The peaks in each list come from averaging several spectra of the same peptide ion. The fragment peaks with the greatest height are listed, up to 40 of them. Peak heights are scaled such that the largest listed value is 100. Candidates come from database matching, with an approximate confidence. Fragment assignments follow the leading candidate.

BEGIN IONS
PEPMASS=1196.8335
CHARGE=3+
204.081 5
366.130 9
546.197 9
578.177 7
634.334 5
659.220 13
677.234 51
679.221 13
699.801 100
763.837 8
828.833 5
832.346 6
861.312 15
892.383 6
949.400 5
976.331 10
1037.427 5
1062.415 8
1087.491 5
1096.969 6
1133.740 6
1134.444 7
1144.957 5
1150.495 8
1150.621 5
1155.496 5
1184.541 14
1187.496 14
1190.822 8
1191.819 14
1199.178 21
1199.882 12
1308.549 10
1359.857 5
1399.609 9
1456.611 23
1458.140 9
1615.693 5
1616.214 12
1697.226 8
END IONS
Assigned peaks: y10 (1062.415); y14^2 (699.801); y15^2 +Q (763.837); y17^2 +QE (892.383); y23^2 (1187.496); y29^2 (1456.611); b5 (578.177); b6 +V (677.234); b8 +PS (861.312); b9 +D (976.331); y18-NH3^2 (949.400); y22-NH3^2 (1150.495); y28-NH3^2 (1399.609); b6-H2O (659.220); parent-H2O^3 (1190.822)
Best match: MDTDDVPSDPAAGSDVTMQEQPPAAGN[Deamidated]GAQDNEEK
P(correct): 70%
Alternatives: MDTDDVPSDPAAGSDVTMQEQPPAAGNGAQDN[Deamidated]EEK (prob. 15%); MDTDDVPSDPAAGSDVTMQEQPPAAGNGAQ[Deamidated]DNEEK (prob. 5%)

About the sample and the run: Biological source: Zea mays. Fragmentation = CID.